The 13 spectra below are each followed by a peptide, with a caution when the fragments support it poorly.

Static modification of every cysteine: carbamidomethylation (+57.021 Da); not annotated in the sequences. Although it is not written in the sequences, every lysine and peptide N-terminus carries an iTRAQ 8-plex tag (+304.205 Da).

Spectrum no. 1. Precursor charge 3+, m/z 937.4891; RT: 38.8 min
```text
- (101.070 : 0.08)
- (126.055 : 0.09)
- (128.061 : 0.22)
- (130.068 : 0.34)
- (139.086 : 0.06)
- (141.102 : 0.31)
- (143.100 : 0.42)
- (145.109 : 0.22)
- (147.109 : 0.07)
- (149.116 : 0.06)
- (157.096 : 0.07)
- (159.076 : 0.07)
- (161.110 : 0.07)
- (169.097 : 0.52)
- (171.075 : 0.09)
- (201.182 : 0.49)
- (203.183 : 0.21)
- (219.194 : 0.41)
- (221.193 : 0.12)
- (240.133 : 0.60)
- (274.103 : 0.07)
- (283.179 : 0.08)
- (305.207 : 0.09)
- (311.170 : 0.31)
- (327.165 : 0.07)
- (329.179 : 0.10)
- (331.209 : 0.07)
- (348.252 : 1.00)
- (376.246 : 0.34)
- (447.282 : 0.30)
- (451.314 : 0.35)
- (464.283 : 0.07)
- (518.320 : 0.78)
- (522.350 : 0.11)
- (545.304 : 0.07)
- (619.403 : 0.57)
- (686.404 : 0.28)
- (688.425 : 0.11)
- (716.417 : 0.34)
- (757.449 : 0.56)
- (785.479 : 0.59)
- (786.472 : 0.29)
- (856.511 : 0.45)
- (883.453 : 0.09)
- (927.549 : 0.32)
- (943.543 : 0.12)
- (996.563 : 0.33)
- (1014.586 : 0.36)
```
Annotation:
141.10	int AP-CO
159.08	int AS
169.10	int AP
240.13	int AAP
274.10	int SAD
311.17	int AAPA
327.17	int ASPA
329.18	int AVAS
348.25	a(1)+
376.25	b(1)+
447.28	b(2)+
451.31	y(1)+
518.32	b(3)+
522.35	y(2)+
619.40	y(3)+
686.40	b(5)+
688.43	y(4)-H3PO4+
757.45	b(6)+
785.48	y(5)-H3PO4+
856.51	b(7)+
883.45	y(5)+
927.55	b(8)+
943.54	y(7)-H3PO4+
996.56	b(9)-H2O+
1014.59	b(9)+
Best candidate: AAAPAAVASPAAAATSADASPS(ph)PAK, probability 99%
Monoisotopic mass: 2809.4473 Da | Error: -0.6 ppm | Neutral mass: 2809.445 Da

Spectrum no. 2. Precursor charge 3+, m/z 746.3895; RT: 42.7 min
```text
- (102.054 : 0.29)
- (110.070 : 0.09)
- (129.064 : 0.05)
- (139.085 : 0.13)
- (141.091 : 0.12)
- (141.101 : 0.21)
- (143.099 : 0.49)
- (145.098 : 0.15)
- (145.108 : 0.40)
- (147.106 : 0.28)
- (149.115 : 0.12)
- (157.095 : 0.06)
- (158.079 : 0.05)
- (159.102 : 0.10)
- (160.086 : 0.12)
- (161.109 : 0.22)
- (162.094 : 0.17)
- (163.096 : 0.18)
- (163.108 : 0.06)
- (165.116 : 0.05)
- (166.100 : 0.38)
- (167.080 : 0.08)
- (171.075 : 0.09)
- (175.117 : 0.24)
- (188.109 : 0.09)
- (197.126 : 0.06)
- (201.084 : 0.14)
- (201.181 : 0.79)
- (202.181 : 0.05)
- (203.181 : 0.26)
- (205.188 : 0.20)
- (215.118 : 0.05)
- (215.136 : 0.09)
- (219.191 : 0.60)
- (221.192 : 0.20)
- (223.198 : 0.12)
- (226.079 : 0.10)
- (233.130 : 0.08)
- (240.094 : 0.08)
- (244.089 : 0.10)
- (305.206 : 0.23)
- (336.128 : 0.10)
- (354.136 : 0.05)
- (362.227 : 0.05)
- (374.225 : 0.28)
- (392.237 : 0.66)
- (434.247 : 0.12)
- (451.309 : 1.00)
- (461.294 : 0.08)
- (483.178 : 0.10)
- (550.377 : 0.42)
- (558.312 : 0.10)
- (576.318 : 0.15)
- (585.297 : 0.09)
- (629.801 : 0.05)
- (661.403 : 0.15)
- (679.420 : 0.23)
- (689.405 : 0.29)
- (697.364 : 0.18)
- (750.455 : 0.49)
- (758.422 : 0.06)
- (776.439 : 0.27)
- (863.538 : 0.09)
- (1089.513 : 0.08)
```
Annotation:
102.05	imm(E)
305.21	tag ion
392.24	b(1)+
451.31	y(1)+
461.29	a(2)+
550.38	y(2)+
558.31	b(3)-H2O+
576.32	b(3)+
661.40	y(3)-H2O+
679.42	y(3)+
689.41	b(4)+
750.46	y(4)+
758.42	b(5)-H2O+
776.44	b(5)+
863.54	y(5)+
Best candidate: SPSISTS(ph)SNEIAEVK, probability 45%; or SPSIST(ph)SSNEIAEVK, probability 25%; or SPSISTSS(ph)NEIAEVK, probability 25%
Same sequence; the site is what is uncertain.
Neutral mass: 2236.147 Da

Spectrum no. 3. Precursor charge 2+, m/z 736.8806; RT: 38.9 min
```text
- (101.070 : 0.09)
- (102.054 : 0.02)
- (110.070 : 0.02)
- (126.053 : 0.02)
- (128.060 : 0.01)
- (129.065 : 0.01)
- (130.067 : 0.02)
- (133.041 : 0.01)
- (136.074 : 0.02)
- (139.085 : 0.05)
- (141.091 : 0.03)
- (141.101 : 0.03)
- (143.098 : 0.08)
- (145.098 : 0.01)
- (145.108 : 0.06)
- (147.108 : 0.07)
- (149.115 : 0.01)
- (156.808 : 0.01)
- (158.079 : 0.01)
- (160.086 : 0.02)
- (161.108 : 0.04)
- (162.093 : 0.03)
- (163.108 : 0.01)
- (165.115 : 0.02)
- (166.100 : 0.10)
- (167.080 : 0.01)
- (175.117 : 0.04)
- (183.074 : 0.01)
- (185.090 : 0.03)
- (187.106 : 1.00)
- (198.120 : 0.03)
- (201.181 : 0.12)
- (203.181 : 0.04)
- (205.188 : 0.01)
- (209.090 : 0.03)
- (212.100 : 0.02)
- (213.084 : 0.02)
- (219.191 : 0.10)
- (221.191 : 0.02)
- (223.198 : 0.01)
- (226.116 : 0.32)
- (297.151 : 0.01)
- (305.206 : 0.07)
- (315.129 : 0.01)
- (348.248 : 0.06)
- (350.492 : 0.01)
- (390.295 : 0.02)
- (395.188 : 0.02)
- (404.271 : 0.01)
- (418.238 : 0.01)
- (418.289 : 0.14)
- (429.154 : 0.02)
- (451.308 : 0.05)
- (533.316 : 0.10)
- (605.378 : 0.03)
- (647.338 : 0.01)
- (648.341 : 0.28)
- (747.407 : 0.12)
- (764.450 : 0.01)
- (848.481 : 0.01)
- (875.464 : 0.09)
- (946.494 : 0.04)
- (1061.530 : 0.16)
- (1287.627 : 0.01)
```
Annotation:
101.07	imm(Q)
185.09	int DP-CO
187.11	y(2)+
198.12	int PQ-CO
213.08	int DP
226.12	int PQ
297.15	y(3)-H2O+
305.21	tag ion
390.30	a(1)+
395.19	y(4)-NH3+
418.29	b(1)+
533.32	b(2)+
648.34	b(3)+
747.41	b(4)+
875.46	b(5)+
946.49	b(6)+
1061.53	b(7)+
Best candidate: LDDVQADPQPA, probability 99%
Monoisotopic mass: 1471.7461 Da | Error: +0.3 ppm | Neutral mass: 1471.747 Da

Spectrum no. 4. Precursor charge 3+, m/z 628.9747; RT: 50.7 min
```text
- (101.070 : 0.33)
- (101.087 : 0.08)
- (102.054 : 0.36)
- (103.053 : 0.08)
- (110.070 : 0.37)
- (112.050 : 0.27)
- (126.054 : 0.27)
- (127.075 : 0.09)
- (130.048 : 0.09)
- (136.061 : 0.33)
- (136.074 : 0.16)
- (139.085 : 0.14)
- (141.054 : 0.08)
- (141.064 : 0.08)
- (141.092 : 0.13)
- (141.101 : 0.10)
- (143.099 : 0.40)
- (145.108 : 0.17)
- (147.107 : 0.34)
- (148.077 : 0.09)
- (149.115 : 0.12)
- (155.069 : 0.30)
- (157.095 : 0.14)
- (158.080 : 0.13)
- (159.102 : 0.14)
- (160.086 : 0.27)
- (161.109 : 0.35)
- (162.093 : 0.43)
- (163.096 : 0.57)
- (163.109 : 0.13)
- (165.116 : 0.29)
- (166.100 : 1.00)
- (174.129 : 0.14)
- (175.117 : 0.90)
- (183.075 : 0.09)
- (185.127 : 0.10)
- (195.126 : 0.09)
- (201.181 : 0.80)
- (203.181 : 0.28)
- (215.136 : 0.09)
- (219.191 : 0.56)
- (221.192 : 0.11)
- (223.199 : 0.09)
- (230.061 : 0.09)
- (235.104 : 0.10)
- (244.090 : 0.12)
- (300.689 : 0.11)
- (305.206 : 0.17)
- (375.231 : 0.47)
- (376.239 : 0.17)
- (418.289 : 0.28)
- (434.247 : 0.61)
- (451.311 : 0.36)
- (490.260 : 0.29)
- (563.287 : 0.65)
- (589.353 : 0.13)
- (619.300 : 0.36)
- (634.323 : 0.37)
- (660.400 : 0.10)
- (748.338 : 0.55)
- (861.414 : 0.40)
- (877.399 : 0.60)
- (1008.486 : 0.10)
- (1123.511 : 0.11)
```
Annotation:
101.07	imm(Q)
102.05	imm(E)
175.12	y(1)+
305.21	tag ion
375.23	y(3)+
434.25	b(1)+
490.26	y(4)+
563.29	b(2)+
619.30	y(5)+
634.32	b(3)+
748.34	y(6)+
861.41	y(7)+
877.40	b(5)+
1008.49	y(8)+
1123.51	y(9)+
Best candidate: EEAQDFLEEDTVR, probability 99%
Monoisotopic mass: 1883.9056 Da | Error: -1.7 ppm | Neutral mass: 1883.902 Da

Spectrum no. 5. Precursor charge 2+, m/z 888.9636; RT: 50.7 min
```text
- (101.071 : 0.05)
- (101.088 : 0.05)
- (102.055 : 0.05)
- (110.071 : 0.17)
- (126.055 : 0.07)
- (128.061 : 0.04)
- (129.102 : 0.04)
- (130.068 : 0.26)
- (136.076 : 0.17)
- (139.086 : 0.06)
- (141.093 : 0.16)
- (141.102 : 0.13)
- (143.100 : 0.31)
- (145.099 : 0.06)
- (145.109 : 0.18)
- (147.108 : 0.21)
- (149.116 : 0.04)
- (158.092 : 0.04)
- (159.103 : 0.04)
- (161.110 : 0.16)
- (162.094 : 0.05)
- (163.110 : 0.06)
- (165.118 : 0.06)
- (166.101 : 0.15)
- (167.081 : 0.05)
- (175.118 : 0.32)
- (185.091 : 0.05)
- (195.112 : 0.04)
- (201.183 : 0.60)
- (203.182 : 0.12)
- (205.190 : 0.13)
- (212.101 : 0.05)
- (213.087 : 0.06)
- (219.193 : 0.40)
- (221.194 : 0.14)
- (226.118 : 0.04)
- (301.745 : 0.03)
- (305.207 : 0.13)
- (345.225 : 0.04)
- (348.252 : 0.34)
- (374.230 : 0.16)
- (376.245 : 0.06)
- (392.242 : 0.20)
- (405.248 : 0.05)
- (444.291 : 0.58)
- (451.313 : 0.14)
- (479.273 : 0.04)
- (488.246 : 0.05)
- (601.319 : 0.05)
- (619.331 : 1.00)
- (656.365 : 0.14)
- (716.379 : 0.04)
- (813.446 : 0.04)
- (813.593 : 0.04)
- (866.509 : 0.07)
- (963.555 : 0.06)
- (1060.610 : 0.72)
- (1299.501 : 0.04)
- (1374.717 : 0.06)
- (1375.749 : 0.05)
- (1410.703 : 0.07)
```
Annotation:
158.09	y(1)-NH3+
175.12	y(1)+
345.23	y(3)+
392.24	b(1)+
405.25	int PPPI
444.29	y(4)+
479.27	b(2)+
619.33	b(4)-H3PO4+
656.37	y(6)+
716.38	b(5)-H3PO4+
813.45	b(6)-H3PO4+
866.51	y(8)+
963.56	y(9)+
1060.61	y(10)+
Best candidate: SSGT(ph)PPPIPDVGLR, probability 98%
Monoisotopic mass: 1775.9126 Da | Error: +0.0 ppm | From protein: AT21895p (CG30384;CG30385;CG11074, Q7JRQ1) | Position in protein: 307-320 | Neutral mass: 1775.913 Da

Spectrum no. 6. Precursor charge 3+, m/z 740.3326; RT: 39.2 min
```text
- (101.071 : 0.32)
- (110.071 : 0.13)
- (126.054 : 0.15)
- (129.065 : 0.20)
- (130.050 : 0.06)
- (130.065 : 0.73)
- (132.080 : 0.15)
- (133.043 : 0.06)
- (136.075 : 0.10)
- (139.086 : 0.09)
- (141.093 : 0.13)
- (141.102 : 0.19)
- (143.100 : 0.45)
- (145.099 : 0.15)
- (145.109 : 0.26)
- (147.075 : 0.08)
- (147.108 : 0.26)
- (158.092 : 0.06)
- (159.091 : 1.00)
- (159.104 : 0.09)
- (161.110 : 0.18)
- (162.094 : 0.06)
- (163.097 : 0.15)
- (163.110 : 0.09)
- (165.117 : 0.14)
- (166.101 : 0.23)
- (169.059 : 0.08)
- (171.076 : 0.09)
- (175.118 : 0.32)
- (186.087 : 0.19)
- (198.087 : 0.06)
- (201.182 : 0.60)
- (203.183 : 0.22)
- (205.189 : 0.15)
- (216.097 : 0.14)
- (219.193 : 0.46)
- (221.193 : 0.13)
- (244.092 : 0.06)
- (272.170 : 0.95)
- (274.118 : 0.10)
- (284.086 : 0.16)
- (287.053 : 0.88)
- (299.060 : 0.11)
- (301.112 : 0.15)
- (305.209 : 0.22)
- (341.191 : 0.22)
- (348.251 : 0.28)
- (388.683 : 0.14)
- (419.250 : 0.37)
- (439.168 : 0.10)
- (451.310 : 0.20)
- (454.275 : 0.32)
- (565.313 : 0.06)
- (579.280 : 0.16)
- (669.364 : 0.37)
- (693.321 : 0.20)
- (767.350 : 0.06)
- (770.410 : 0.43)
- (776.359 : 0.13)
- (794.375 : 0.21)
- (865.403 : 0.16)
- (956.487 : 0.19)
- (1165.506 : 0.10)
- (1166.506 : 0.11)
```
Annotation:
101.07	imm(Q)
133.04	imm(C(cam))
158.09	y(1)-NH3+
159.09	imm(W)
175.12	y(1)+
272.17	y(2)+
301.11	int GQD
305.21	tag ion
341.19	y(3)-H3PO4+
419.25	b(1)+
439.17	y(3)+
454.28	y(4)-H3PO4+
579.28	b(2)+
669.36	y(6)-H3PO4+
693.32	b(3)+
767.35	y(6)+
770.41	y(7)-H3PO4+
776.36	b(4)-H2O+
794.38	b(4)+
865.40	b(5)+
956.49	y(8)-H3PO4+
1165.51	b(8)+
1166.51	b(8)+ 13C
Best candidate: NCNTAGQDWTSQLS(ph)PR, probability 99%
Monoisotopic mass: 2217.9781 Da | Error: -1.0 ppm | From protein: GH14578p (Dmel\CG3323, Q9W4E0) | Position in protein: 81-96 | Neutral mass: 2217.976 Da

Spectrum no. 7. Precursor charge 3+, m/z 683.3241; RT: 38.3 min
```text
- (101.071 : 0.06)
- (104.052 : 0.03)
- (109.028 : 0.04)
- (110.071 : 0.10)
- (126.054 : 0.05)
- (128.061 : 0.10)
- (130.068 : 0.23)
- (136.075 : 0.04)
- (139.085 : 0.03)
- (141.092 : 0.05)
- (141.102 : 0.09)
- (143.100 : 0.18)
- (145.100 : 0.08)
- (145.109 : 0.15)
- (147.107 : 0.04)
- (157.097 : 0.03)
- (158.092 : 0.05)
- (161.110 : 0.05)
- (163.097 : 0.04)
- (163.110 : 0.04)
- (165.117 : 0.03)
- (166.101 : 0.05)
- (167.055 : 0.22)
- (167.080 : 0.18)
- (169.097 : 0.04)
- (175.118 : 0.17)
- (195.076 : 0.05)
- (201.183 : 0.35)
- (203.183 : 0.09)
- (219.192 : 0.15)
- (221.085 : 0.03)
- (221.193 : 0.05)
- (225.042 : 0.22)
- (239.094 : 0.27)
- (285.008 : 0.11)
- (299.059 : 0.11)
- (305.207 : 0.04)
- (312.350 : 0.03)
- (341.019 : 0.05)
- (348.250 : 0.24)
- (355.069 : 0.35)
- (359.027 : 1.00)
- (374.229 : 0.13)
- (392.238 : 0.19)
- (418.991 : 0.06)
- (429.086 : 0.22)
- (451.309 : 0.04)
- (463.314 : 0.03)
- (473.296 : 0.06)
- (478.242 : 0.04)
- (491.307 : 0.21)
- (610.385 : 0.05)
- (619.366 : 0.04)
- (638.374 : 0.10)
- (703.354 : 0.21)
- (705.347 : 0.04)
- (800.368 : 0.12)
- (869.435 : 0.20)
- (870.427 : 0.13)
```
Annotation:
101.07	imm(Q)
104.05	imm(M)
158.09	y(1)-NH3+
175.12	y(1)+
392.24	b(1)+
463.31	a(2)+
473.30	b(2)-H2O+
478.24	y(4)+
491.31	b(2)+
610.39	a(3)+
638.37	b(3)+
703.35	y(6)+
869.44	y(8)-H3PO4+
Best candidate: SVFTNNNPS(ph)PQATMR, probability 98%
Monoisotopic mass: 2046.9501 Da | Error: +0.2 ppm | From protein: AT17665p (fest, Q8IHB1) | Position in protein: 87-101 | Neutral mass: 2046.950 Da

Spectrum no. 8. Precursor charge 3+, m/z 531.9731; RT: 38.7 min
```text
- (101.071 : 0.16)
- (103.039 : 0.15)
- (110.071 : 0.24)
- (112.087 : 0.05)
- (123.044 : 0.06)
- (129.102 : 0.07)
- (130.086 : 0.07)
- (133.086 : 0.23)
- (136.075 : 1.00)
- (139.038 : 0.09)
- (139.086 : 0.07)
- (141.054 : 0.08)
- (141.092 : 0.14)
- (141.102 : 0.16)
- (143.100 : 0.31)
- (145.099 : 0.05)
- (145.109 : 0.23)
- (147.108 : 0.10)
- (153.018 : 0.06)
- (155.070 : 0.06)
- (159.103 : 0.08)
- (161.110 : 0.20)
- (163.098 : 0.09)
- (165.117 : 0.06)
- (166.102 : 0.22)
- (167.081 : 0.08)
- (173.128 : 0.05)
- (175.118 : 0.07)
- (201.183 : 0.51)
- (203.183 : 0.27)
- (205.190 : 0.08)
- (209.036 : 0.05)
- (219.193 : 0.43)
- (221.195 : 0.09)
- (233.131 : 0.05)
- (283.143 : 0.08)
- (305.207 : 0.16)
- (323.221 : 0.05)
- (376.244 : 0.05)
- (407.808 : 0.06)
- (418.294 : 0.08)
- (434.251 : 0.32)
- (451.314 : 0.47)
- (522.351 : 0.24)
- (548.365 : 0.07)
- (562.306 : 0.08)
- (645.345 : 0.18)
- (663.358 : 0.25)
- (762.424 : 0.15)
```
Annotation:
101.07	imm(Q)
136.08	imm(Y)
305.21	tag ion
434.25	b(1)+
451.31	y(1)+
522.35	y(2)+
562.31	b(2)+
645.35	b(3)-H2O+
663.36	b(3)+
762.42	b(4)+
Best candidate: EQTVFYAK, probability 99%
Monoisotopic mass: 1592.9024 Da | Error: -3.1 ppm | From protein: Mitochondrial-processing peptidase subunit beta (UQCR-C1, Q9VFF0) | Position in protein: 120-127 | Neutral mass: 1592.897 Da

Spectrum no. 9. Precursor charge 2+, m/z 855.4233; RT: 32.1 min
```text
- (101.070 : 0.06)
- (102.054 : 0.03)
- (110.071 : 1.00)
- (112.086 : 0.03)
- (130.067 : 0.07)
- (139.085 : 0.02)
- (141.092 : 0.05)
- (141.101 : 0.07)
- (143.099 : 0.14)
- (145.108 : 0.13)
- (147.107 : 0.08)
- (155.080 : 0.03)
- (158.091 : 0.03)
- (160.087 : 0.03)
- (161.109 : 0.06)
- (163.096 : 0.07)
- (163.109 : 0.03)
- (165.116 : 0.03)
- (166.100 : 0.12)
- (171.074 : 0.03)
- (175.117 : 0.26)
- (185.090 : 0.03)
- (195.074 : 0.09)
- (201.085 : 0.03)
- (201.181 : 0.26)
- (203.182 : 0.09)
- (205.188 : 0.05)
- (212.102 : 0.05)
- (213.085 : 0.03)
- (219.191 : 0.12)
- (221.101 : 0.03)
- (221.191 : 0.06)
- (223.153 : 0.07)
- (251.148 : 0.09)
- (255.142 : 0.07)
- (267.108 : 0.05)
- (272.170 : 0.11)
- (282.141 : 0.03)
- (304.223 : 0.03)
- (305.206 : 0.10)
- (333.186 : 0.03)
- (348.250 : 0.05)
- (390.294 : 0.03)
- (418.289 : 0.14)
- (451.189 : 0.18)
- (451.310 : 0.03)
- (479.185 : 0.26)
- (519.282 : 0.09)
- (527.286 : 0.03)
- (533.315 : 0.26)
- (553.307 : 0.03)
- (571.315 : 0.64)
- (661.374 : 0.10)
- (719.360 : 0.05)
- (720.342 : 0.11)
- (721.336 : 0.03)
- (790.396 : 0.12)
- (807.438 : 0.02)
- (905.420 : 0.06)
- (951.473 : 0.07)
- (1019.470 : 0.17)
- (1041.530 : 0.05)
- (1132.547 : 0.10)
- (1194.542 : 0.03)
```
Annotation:
101.07	imm(Q)
112.09	imm(R-NH3)
158.09	y(1)-NH3+
175.12	y(1)+
255.14	y(2)-NH3+
272.17	y(2)+
390.29	a(1)+
418.29	b(1)+
533.32	b(2)+
553.31	y(5)-H2O+
571.32	y(5)+
661.37	b(3)+
951.47	y(9)-H3PO4+
1041.53	b(7)-H3PO4+
1194.54	y(11)-H3PO4+
Best candidate: LDQPVS(ph)DPTTPR, probability 99%
Monoisotopic mass: 1708.8340 Da | Error: -1.1 ppm | Neutral mass: 1708.832 Da

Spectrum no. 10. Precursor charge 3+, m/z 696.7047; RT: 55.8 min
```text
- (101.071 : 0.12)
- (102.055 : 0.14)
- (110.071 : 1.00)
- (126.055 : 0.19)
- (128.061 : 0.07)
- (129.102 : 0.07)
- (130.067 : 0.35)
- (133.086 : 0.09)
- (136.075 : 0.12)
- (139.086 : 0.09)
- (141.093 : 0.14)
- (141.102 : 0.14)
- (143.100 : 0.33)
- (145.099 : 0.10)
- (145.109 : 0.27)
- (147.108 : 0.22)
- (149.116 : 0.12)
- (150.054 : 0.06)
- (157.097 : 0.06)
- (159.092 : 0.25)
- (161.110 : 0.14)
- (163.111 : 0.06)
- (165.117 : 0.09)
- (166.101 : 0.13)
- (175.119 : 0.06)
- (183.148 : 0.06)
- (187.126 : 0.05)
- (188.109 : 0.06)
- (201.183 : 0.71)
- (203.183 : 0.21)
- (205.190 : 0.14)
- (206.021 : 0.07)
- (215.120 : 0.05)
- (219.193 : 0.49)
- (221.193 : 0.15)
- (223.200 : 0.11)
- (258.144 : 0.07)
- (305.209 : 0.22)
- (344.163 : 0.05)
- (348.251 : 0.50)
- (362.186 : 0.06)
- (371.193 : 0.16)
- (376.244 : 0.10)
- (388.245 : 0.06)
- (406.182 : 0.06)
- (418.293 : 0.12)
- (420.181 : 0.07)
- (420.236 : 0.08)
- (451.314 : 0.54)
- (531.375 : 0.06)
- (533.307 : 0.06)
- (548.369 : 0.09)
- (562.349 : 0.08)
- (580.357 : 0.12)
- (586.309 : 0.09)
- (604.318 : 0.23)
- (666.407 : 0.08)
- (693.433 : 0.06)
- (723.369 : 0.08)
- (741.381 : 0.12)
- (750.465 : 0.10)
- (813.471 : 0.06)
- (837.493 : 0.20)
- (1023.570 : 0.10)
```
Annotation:
102.06	imm(E)
110.07	imm(H)
159.09	imm(W)
258.14	int SGL
305.21	tag ion
371.19	b(4)-H3PO4++
420.18	b(4)++
451.31	y(1)+
562.35	y(2)-H2O+
580.36	y(2)+
604.32	b(3)-H3PO4+
693.43	y(3)+
741.38	b(4)-H3PO4+
750.47	y(4)+
837.49	y(5)+
1023.57	y(6)+
Best candidate: T(ph)SEHLLWSGLEK, probability 65%; or TS(ph)EHLLWSGLEK, probability 35%
Same sequence; the site is what is uncertain.
From protein: AT11581p (Dmel\CG13186, Q7JWU2) | Position in protein: 86-97 | Neutral mass: 2087.092 Da

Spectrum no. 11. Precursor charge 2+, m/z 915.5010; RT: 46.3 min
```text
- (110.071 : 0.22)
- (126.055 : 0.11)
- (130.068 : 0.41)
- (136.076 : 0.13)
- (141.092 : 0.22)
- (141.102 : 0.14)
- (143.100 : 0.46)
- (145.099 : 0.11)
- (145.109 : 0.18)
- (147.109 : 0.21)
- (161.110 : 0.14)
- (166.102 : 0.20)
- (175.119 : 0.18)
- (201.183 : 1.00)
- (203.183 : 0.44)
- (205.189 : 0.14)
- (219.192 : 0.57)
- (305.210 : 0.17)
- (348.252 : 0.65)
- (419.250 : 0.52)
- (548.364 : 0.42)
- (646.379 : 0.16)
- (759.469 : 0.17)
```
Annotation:
305.21	tag ion
419.25	b(1)+
548.36	y(2)+
646.38	b(3)+
759.47	b(4)+
Best candidate: NINILNES(ph)PK, probability 90%
Monoisotopic mass: 1828.9909 Da | Error: -1.9 ppm | Neutral mass: 1828.987 Da

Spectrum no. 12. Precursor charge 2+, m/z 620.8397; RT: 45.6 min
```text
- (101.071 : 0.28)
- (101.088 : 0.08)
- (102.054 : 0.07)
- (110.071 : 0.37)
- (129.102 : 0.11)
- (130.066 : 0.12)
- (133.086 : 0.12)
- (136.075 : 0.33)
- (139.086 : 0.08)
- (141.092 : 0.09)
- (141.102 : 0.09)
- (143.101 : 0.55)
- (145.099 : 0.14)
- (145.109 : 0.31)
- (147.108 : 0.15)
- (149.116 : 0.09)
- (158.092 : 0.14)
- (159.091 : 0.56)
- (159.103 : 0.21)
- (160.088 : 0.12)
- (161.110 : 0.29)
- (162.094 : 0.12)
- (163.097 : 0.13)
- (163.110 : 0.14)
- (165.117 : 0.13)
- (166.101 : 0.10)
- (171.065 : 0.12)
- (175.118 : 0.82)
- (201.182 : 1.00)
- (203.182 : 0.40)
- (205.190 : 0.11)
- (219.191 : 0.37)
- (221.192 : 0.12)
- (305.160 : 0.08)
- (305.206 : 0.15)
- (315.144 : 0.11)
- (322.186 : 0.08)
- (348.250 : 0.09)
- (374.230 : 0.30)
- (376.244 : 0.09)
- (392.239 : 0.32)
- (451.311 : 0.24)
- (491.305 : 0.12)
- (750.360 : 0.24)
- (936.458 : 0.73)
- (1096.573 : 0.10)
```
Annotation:
101.07	imm(Q)
158.09	y(1)-NH3+
159.09	imm(W)
175.12	y(1)+
305.16	y(2)-NH3+
322.19	y(2)+
392.24	b(1)+
491.31	b(2)+
750.36	y(5)+
Best candidate: SVWQNFR, probability 90%
Monoisotopic mass: 1239.6667 Da | Error: -1.5 ppm | From protein: Cytosol aminopeptidase (loopin-1, Q7K2S9) | Position in protein: 419-425 | Neutral mass: 1239.665 Da

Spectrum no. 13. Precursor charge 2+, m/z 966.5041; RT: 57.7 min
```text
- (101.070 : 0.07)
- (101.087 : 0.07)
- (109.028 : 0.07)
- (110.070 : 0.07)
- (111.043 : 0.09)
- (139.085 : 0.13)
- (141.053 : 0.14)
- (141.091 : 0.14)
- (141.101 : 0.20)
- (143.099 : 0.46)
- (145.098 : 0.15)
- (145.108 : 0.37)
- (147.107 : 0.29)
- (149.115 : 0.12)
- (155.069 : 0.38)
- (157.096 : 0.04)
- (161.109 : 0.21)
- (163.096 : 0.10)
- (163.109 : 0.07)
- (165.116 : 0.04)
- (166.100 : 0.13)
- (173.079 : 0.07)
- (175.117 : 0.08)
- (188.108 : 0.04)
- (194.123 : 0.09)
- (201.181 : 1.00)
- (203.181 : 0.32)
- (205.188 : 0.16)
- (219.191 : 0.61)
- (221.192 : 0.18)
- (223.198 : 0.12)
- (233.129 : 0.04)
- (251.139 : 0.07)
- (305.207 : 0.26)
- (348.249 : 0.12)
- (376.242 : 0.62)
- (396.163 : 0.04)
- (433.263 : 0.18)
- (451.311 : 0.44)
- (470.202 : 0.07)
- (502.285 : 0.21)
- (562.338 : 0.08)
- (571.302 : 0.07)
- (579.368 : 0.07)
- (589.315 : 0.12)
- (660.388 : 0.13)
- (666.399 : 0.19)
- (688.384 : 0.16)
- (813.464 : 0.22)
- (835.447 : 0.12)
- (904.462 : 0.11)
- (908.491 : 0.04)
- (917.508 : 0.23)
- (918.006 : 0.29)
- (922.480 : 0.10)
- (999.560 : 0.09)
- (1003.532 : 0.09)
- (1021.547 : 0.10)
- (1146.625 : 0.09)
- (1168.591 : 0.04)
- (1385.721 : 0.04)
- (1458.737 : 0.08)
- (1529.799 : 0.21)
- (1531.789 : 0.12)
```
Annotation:
101.07	imm(Q)
305.21	tag ion
348.25	a(1)+
376.24	b(1)+
433.26	b(2)+
451.31	y(1)+
502.29	b(3)-H3PO4+
562.34	y(2)-NH3+
579.37	y(2)+
589.32	b(4)-H3PO4+
666.40	y(3)+
688.38	b(5)-H3PO4+
813.46	y(4)+
835.45	b(6)-H3PO4+
917.51	precursor-H3PO4++
918.01	precursor-H3PO4++ 13C
922.48	b(7)-H3PO4+
999.56	y(6)+
1021.55	b(8)-H3PO4+
1146.63	y(7)+
Best candidate: AGS(ph)SVFSVFSQK, probability 80%; or AGSS(ph)VFSVFSQK, probability 20%
Same sequence; the site is what is uncertain.
Neutral mass: 1930.994 Da

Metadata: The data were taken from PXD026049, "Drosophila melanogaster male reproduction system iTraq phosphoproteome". Organism of origin: Drosophila melanogaster. Sample details: material: male reproductive system (testis, accessory gland, ejaculatory duct, ejaculatory bulb); extract: TiO2 phosphopeptide enrichment; mixed conditions: Wolbachia wMel-infected and uninfected males, 3 replicates each. For digestion, trypsin was used. Instrument and fragmentation method: Q Exactive HF, HCD.